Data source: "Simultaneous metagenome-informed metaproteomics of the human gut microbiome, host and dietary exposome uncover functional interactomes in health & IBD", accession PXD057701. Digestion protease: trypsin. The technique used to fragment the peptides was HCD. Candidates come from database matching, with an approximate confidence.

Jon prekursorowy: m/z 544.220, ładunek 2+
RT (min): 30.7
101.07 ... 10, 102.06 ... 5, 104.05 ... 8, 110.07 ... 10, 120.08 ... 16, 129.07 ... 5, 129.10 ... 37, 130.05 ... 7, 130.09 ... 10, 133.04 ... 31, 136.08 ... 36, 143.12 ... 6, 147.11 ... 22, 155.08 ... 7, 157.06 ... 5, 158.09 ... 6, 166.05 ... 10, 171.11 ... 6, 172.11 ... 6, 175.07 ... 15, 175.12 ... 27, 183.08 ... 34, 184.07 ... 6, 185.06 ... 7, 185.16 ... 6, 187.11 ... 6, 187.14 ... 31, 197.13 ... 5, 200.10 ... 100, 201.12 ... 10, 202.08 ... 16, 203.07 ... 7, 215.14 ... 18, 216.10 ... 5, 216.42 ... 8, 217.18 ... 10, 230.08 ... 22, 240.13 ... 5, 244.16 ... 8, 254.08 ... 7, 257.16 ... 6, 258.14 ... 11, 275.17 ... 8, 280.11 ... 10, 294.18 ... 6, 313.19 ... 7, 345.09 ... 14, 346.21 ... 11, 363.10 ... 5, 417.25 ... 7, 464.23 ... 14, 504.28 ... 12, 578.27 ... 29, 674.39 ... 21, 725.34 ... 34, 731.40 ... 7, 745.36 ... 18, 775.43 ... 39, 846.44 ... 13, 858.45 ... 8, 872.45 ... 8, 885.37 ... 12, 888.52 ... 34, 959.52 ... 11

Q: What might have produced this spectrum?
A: DSC[Carbamidomethyl]FNSAMR, probability 0.99

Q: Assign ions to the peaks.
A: M immonium 104.05 | F immonium 120.08 | C(cam) immonium 133.04 | y1-NH3 158.09 | a2 175.07 | y1 175.12 | b2-H2O 185.06 | b2 203.07 | b3-H2O 345.09 | b3 363.10 | y4 464.23 | y5 578.27 | y6 725.34 | y7 885.37